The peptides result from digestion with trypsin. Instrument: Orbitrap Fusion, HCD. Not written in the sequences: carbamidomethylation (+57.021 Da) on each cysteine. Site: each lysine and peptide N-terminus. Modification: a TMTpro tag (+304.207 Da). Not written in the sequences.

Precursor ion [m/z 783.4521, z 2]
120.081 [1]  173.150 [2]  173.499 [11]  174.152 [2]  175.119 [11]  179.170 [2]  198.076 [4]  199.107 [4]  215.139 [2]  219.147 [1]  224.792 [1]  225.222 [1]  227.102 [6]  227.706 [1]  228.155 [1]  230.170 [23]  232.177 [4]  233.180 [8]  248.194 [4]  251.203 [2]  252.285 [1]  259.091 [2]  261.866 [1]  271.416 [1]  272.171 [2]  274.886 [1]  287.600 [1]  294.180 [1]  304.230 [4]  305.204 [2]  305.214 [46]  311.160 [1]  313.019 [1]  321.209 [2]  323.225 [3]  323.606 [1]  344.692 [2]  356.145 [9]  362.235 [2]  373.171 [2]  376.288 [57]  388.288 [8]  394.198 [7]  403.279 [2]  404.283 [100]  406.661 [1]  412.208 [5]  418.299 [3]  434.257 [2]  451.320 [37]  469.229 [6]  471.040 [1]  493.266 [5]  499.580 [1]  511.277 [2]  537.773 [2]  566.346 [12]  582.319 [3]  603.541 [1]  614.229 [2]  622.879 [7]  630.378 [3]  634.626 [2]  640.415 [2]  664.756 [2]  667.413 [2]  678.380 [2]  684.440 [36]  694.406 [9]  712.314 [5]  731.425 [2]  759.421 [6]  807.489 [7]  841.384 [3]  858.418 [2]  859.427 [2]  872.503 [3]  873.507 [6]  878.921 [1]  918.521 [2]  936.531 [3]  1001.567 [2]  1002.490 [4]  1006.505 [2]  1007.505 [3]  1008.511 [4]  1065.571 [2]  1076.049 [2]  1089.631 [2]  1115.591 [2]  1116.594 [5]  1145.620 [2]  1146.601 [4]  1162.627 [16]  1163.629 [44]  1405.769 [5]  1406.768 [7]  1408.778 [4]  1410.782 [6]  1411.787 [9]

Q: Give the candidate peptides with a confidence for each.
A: VPEELQDK (0.99)

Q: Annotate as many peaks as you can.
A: {"305.214": "intact tag", "356.145": "int(PEE)", "376.288": "a1", "404.283": "b1", "451.320": "y1", "469.229": "int(PEEL)", "566.346": "y2", "630.378": "b3", "694.406": "y3", "712.314": "int(PEELQD)", "731.425": "a4", "759.421": "b4", "807.489": "y4", "872.503": "b5", "918.521": "y5-H2O", "936.531": "y5", "1065.571": "y6", "1115.591": "b7", "1162.627": "y7"}